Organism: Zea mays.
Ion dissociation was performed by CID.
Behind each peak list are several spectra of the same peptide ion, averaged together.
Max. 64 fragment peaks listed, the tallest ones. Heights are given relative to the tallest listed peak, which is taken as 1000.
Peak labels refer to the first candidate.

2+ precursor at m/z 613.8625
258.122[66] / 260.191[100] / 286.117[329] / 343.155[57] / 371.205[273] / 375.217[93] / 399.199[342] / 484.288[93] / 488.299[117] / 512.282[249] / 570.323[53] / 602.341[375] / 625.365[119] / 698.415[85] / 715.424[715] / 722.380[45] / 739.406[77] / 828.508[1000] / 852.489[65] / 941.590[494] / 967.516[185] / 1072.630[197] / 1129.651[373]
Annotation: 260.191 [y2 +LK] | 375.217 [y3 +D] | 488.299 [y4 +L] | 602.341 [y5 +N] | 715.424 [y6 +I] | 828.508 [y7 +I] | 941.590 [y8 +I] | 1072.630 [y9 +M] | 1129.651 [y10 +G] | 286.117 [b3 +PGM] | 399.199 [b4 +I] | 512.282 [b5 +I] | 625.365 [b6 +I] | 739.406 [b7 +N] | 852.489 [b8 +L] | 967.516 [b9 +D] | 722.380 [b7-NH3] | 258.122 [a3] | 371.205 [a4] | 484.288 [a5] | 343.155 [int(NLD)]
Assignment: PGMIIINLDLK
Confidence in the match: 99%
Modified residues: none | Formula: C56H99N13O15S | Matched intensity: 97% | Residues the ladder does not order: L10-K11